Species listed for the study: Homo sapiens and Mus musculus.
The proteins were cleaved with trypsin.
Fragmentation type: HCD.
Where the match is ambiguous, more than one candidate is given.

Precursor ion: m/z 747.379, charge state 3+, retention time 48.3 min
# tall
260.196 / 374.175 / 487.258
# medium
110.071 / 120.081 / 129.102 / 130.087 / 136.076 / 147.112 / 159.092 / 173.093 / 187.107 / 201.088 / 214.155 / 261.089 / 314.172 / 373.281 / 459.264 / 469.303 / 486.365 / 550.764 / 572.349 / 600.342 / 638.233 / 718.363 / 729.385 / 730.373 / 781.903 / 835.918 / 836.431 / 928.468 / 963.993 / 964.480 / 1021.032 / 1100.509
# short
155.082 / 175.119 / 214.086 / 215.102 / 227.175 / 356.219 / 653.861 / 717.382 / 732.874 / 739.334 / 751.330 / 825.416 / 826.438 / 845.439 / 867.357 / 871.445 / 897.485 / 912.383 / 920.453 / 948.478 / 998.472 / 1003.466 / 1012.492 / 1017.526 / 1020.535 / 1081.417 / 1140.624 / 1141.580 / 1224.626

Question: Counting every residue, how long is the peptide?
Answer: It contains 21 residues.

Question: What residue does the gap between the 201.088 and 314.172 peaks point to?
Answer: The interval measures 113.084 and matches leucine or isoleucine (L/I), residue mass 113.084.

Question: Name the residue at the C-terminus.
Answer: Lysine, written K.

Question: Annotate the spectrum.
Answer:
147.112 → y1
260.196 → y2
717.382 → y6
1003.466 → y9
1100.509 → y10
550.764 → y10(2+)
835.918 → y15(2+)
871.445 → y16(2+)
928.468 → y17(2+)
963.993 → y18(2+)
1020.535 → y19(2+)
201.088 → b2
314.172 → b3
1140.624 → b11
129.102 → y1-18
130.087 → y1-17
173.093 → a2
120.081 → imm F
1021.032 → y19(2+) M+1

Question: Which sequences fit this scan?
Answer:
1. AELANAGRPLFPGNDVDDQLK	very high, 99%

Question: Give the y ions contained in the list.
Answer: y1, y2, y6, y9, y10, y15, y16, y17, y18 and y19.

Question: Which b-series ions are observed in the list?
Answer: b2, b3 and b11.

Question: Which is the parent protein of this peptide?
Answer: Cyclin-dependent kinase 5 (CDK5, Q00535, Homo sapiens), residues 193 to 213 (not unique: other genes encoding it, 1).

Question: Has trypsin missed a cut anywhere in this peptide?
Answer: Missed cleavages: none.